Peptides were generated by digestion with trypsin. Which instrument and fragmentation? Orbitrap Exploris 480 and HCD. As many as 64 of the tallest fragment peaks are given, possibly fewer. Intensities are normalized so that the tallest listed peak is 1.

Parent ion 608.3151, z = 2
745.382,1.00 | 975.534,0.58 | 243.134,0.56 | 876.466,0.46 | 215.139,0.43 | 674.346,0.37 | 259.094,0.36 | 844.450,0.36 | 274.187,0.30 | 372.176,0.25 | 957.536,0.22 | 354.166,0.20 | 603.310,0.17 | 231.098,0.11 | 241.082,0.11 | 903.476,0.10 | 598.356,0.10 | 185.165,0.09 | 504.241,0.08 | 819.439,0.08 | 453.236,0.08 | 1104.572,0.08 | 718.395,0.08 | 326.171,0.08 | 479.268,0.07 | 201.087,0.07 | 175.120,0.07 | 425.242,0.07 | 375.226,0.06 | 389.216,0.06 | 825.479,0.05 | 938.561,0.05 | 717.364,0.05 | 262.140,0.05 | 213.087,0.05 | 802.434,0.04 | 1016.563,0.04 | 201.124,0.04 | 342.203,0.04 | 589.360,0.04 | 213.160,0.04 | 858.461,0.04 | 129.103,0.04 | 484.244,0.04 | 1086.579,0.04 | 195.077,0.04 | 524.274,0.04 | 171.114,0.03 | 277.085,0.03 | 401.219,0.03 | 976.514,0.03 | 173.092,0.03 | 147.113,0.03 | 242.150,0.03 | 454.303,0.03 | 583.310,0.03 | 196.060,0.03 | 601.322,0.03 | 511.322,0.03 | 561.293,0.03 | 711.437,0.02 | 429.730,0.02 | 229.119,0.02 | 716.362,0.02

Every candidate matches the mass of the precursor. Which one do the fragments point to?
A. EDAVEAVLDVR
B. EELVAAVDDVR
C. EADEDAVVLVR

EELVAAVDDVR, choice B.

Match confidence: confident
Labelled peaks: 175.12 (y1 +R) | 274.19 (y2 +V) | 389.22 (y3 +D) | 504.24 (y4 +D) | 603.31 (y5 +V) | 674.35 (y6 +A) | 745.38 (y7 +A) | 844.45 (y8 +V) | 957.54 (y9 +L) | 479.27 (y9++) | 1086.58 (y10 +E) | 259.09 (b2 +EE) | 372.18 (b3 +L) | 241.08 (b2-H2O) | 354.17 (b3-H2O) | 453.24 (b4-H2O) | 524.27 (b5-H2O) | 231.10 (a2) | 171.11 (int VA) | 185.17 (int LV-CO) | 213.16 (int LV) | 215.14 (int EL-CO) | 242.15 (int VAA) | 243.13 (int EL) | 342.20 (int ELV)